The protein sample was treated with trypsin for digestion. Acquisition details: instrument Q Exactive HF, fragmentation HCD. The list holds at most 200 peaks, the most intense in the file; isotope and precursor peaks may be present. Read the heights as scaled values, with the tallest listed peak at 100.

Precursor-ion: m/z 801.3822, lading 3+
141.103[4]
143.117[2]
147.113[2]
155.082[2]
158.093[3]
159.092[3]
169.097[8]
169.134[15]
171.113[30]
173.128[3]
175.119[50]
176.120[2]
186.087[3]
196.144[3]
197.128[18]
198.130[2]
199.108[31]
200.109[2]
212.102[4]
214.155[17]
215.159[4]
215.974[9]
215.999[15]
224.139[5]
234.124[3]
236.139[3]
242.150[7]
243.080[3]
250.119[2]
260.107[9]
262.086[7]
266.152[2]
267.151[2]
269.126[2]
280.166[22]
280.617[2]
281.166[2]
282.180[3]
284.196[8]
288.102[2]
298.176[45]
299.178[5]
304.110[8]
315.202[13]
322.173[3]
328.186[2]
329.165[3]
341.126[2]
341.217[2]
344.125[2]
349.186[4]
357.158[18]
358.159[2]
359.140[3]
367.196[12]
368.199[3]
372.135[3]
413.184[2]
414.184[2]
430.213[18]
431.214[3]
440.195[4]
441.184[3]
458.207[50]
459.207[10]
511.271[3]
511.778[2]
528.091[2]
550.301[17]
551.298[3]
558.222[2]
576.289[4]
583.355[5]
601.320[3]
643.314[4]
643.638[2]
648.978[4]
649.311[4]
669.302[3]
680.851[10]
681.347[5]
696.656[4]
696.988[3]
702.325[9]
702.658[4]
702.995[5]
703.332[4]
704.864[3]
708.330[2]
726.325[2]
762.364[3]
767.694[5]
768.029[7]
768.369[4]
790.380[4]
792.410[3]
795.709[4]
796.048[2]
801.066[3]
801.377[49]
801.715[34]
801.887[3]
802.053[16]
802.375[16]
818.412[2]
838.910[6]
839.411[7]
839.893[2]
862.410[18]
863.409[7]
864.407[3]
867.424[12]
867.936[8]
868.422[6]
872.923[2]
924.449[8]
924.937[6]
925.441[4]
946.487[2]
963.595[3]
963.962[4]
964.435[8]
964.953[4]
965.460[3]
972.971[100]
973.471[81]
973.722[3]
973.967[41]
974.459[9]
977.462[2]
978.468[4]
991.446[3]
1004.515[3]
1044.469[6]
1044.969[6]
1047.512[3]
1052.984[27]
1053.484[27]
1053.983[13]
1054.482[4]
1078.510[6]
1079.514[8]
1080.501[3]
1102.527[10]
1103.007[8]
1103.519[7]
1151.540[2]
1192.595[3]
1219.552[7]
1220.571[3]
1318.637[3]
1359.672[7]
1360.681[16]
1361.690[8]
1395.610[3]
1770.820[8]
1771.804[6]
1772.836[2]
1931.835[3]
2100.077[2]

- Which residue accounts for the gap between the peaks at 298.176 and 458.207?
  The difference is 160.031, which corresponds to cysteine (C) with carbamidomethylation, residue mass 160.031.

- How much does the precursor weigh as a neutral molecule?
  Taking the proton mass 1.00728 off the m/z and then multiplying by 3 gives 2401.125 Da.

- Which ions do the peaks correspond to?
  [(175.119, "y1+"), (550.301, "y4+"), (511.271, "y8++"), (704.864, "y11++"), (790.380, "y13++"), (838.910, "y14++"), (867.424, "y15++"), (924.449, "y16++"), (972.971, "y17++"), (1052.984, "y18++"), (702.325, "y18+++"), (1102.527, "y19++"), (199.108, "b2+"), (298.176, "b3+"), (458.207, "b4+"), (669.302, "b6+"), (726.325, "b7+"), (158.093, "y1-NH3+"), (1004.515, "y8-NH3+"), (963.962, "y17-H2O++"), (1044.469, "y18-NH3++"), (280.166, "b3-H2O+"), (440.195, "b4-H2O+"), (171.113, "a2+"), (430.213, "a4+"), (795.709, "p-NH3+++"), (155.082, "GP internal"), (169.134, "PV-CO internal"), (197.128, "PV internal"), (212.102, "PN internal"), (260.107, "VC[Carbamidomethyl] internal"), (269.126, "PNG internal"), (357.158, "PVC[Carbamidomethyl] internal"), (372.135, "C[Carbamidomethyl]PN internal"), (176.120, "y1+ isotope"), (198.130, "PV internal isotope"), (200.109, "b2+ isotope"), (281.166, "b3-H2O+ isotope"), (299.178, "b3+ isotope"), (358.159, "PVC[Carbamidomethyl] internal isotope"), (431.214, "a4+ isotope"), (459.207, "b4+ isotope"), (702.658, "y18+++ isotope"), (702.995, "y18+++ 2nd isotope"), (703.332, "y18+++ 3rd isotope"), (796.048, "p-NH3+++ isotope"), (839.411, "y14++ isotope"), (973.471, "y17++ isotope"), (973.967, "y17++ 2nd isotope"), (1044.969, "y18-NH3++ isotope"), (1053.484, "y18++ isotope"), (1053.983, "y18++ 2nd isotope"), (1054.482, "y18++ 3rd isotope")]

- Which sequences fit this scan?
  TPVC[Carbamidomethyl]PNGPGNC[Carbamidomethyl]QVSLRDLFDR
Posterior probability: 99%
Other candidates: nothing close